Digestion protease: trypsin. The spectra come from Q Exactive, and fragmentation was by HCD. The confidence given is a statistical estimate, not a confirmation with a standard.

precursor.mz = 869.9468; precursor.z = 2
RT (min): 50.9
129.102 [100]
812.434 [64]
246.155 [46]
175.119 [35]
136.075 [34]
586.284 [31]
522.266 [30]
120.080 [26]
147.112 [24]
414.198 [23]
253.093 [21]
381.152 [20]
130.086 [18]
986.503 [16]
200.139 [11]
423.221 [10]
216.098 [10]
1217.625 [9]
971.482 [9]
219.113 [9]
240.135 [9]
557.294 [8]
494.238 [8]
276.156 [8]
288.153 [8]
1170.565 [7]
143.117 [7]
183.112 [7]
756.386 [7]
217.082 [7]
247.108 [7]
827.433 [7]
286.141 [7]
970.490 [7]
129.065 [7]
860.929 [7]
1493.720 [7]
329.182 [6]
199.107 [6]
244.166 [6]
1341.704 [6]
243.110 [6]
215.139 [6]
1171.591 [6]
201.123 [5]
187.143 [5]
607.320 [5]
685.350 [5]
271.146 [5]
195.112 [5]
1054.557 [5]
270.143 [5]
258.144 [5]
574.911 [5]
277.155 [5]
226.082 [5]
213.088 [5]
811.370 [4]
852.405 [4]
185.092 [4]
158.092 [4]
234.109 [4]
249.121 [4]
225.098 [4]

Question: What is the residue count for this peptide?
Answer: Residues: 14.

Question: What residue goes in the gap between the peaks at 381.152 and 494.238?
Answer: The gap equals 113.086 and corresponds to leucine or isoleucine (L/I), which has a residue mass of 113.084.

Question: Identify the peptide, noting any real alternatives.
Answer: DHQLLEPIRDFEAR
Estimated confidence: 0.99

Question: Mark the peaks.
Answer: 120.080 is F immonium, 158.092 is y1-NH3, 175.119 is y1, 225.098 is a2, 246.155 is y2, 253.093 is b2, 381.152 is b3, 494.238 is b4, 522.266 is y4, 607.320 is b5, 812.434 is y13²⁺, 986.503 is y8-NH3, 1217.625 is b10, 1341.704 is y11-NH3

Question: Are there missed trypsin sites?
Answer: missed=1; after R9.

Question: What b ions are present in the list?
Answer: b2, b3, b4, b5 and b10.